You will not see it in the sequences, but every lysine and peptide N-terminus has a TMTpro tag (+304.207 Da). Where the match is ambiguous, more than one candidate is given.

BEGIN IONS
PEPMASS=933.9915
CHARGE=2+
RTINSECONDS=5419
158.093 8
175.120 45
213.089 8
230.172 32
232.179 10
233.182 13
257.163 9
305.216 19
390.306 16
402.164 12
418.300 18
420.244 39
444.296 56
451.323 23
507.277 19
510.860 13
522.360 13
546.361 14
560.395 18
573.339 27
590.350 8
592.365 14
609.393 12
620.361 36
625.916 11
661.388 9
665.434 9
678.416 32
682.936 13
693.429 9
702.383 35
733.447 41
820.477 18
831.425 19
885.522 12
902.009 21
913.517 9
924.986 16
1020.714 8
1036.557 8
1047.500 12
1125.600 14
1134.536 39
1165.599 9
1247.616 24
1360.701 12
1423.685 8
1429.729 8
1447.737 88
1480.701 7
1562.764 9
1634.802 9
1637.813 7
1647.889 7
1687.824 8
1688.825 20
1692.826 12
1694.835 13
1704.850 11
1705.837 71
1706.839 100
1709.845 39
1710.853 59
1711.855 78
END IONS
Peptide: DSLISSEEEEGLVR, probability 0.99
Mods: only the fixed ones
Calculated monoisotopic mass: 1865.9543 Da
Precursor error: +7.6 ppm
Explained intensity: 44%
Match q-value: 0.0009
From protein: Metabotropic glutamate receptor 5 (Grm5, Q3UVX5)
Organism: Mus musculus
Residues whose order the peaks leave open: S6-E7, L12-V13
Ion assignments: y1-17 (158.093), y1 (175.120), y2-17 (257.163), tag ion (305.216), b1 (420.244), y4 (444.296), b2 (507.277), y5 (573.339), a3 (592.365), b3 (620.361), y6 (702.383), b4 (733.447), b5 (820.477), y7 (831.425), precursor-18^2+ (924.986), b7 (1036.557), y9 (1047.500), y10 (1134.536), b8 (1165.599), y11 (1247.616), y12 (1360.701), b10 (1423.685), y13-18 (1429.729), y13 (1447.737), b11 (1480.701)

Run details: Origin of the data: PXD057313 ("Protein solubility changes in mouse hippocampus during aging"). organism=Mus musculus. The sample: run type: fraction series; material: hippocampus; fraction: 14. Digestion enzyme: trypsin. Data were collected with HCD fragmentation on Orbitrap Exploris 480.